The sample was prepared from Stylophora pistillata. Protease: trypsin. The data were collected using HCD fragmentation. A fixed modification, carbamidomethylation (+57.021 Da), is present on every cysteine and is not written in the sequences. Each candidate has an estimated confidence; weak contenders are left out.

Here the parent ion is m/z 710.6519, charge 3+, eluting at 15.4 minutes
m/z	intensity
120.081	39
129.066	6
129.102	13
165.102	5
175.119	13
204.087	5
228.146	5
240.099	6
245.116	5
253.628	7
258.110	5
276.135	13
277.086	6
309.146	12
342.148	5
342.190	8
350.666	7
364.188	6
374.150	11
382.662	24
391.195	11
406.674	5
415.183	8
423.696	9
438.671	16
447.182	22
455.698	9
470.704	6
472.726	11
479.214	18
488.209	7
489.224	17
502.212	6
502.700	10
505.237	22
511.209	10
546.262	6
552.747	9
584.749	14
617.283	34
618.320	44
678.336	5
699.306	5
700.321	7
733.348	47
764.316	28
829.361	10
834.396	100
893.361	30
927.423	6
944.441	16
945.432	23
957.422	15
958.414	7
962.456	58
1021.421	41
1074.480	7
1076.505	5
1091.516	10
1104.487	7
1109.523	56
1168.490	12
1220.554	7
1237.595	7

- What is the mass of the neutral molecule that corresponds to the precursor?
  2128.934 Da, which is the difference m/z − 1.00728 multiplied by 3.

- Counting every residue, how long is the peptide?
  A total of 17 residues.

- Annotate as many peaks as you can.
  834.396 y(7) | 962.456 y(8) | 1109.523 y(9) | 733.348 y(6) | 618.320 y(5) | 1021.421 b(8) | 120.081 F immonium | 617.283 b(5) | 893.361 b(7) | 764.316 b(6) | 382.662 b(6)^2 | 945.432 y(8)-17 | 505.237 y(4) | 447.182 b(7)^2 | 489.224 b(4) | 438.671 b(7)-17^2 | 944.441 y(8)-18 | 957.422 b(8)-64 | 584.749 b(9)^2 | 276.135 internal QF | 175.119 y(1) | 1168.490 b(9) | 309.146 b(5)^2 | 391.195 y(3) | 374.150 b(6)-17^2 | 472.726 y(8)-18^2 | 502.700 b(8)-17^2 | 829.361 b(7)-64 | 1091.516 y(9)-18 | 511.209 b(8)^2 | 342.190 b(3) | 700.321 b(6)-64 | 488.209 y(4)-17 | 1104.487 b(9)-64 | 1220.554 y(10)-17 | 240.099 internal EQ-18 | 277.086 internal M[Oxidation]E | 502.212 b(8)-18^2 | 546.262 y(9)-18^2 | 228.146 b(2) | 258.110 internal EQ | 245.116 b(4)^2 | 699.306 b(11)^2

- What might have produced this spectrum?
  RANM[Oxidation]QM[Oxidation]EQFQTDLNSER
Certainty: 99%
Next best: -

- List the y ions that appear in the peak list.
  y1, y3, y4, y5, y6, y7, y8 and y9.

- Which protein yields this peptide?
  Myosin-10 (Myh10, A0A2B4SU04), residues 1816 to 1832.